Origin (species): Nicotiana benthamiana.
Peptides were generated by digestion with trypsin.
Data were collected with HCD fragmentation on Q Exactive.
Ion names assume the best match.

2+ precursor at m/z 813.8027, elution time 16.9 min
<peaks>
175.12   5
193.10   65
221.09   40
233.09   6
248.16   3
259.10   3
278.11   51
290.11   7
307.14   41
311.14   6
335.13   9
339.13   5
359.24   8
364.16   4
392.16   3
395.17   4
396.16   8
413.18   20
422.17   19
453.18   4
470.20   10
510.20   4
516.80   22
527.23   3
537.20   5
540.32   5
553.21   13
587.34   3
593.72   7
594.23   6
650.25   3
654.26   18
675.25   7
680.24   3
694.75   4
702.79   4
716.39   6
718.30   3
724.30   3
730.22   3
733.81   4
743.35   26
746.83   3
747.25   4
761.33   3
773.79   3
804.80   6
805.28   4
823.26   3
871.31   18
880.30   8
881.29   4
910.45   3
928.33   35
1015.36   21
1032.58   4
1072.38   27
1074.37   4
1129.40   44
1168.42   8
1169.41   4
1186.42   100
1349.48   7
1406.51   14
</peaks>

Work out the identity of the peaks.
307.14 = y(2), 422.17 = y(3), 553.21 = y(4), 654.26 = y(5), 871.31 = y(7), 928.33 = y(8), 1015.36 = y(9), 1072.38 = y(10), 1129.40 = y(11), 1186.42 = y(12), 593.72 = y(12)²⁺, 1349.48 = y(13), 675.25 = y(13)²⁺, 1406.51 = y(14), 221.09 = b(2), 278.11 = b(3), 290.11 = y(2)-NH3, 1168.42 = y(12)-H2O, 694.75 = y(14)-H2O²⁺, 537.20 = b(6)-H2O, 594.23 = b(7)-H2O, 193.10 = a(2), 804.80 = parent-H2O²⁺, 805.28 = parent-NH3²⁺, 259.10 = int. GGGS, 335.13 = int. GYGG

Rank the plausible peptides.
GYGYGGGSGGC[Carbamidomethyl]TMDC[Carbamidomethyl]K
Certainty: 99%

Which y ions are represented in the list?
y2, y3, y4, y5, y7, y8, y9, y10, y11, y12, y13 and y14.

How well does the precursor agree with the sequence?
Referenced to the computed m/z of 813.8027, the error is 0.0 ppm.

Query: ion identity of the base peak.
The ion y(12) accounts for m/z 1186.42: the last 12 residues (GGGSGGCTMDCK), charge 1+.